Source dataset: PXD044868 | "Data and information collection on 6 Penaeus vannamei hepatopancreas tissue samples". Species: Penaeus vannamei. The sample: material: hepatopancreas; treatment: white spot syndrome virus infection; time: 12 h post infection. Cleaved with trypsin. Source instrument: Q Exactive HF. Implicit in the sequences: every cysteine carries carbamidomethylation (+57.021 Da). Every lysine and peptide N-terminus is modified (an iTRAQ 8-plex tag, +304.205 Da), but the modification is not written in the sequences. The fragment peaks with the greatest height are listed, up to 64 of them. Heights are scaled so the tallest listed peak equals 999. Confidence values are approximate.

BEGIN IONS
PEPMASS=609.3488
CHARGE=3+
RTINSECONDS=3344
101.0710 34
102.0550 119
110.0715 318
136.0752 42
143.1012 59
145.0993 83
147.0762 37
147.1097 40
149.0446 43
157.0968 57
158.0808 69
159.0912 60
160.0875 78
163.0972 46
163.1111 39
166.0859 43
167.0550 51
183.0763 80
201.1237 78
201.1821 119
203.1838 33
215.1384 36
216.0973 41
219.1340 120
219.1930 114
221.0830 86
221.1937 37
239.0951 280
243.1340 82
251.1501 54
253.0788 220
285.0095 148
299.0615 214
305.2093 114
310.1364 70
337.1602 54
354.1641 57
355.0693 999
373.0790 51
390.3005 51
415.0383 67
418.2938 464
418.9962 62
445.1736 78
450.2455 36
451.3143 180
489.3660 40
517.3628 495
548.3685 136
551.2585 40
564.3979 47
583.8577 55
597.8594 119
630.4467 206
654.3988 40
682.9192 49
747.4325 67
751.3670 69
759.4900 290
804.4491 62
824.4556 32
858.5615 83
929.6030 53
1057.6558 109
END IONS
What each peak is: 219.1340 y2 +TV, 418.2938 b1 +L, 517.3628 b2 +V, 630.4467 b3 +L, 759.4900 b4 +E, 858.5615 b5 +V, 929.6030 b6 +A, 1057.6558 b7 +Q, 597.8594 b8^2 +H, 654.3988 b9^2 +L, 682.9192 b10^2 +G, 747.4325 b11^2 +E, 804.4491 b12^2 +N, 201.1237 y2-H2O, 751.3670 y7-H2O, 390.3005 a1, 489.3660 a2, 337.1602 internal AQH, 450.2455 internal AQHL, 101.0710 imm. Q, 102.0550 imm. E, 110.0715 imm. H, 305.2093 intact tag
Peptide: LVLEVAQHLGENTV, probability 99%
PTMs: only the fixed ones
Elemental formula: C74[13C]7H136N21[15N]O25
Mass error: -0.4 ppm
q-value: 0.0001
Termini: one end was not made by the enzyme
Stretches of unproven order: T13-V14